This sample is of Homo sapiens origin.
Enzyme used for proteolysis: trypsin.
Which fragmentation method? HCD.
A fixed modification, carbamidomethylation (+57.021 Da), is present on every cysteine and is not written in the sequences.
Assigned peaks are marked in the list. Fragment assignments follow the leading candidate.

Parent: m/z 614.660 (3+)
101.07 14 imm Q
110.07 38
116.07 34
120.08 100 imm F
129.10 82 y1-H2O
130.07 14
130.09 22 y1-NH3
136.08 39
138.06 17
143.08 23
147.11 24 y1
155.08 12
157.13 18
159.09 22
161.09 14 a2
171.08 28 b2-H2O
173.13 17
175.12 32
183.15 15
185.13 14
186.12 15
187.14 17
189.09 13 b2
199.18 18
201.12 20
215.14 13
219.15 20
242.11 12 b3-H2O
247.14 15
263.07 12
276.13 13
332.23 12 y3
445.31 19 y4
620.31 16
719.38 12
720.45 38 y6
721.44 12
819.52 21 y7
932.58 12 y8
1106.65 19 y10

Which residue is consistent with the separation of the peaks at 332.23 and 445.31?
Peak-to-peak difference 113.08; matches leucine or isoleucine (L/I), residue mass 113.08.

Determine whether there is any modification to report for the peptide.
Yes, namely oxidation on M4.

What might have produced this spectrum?
STAM[+15.9949]DTLSSLVFQLGKK, probability 99%

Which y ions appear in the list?
y1, y3, y4, y6, y7, y8 and y10.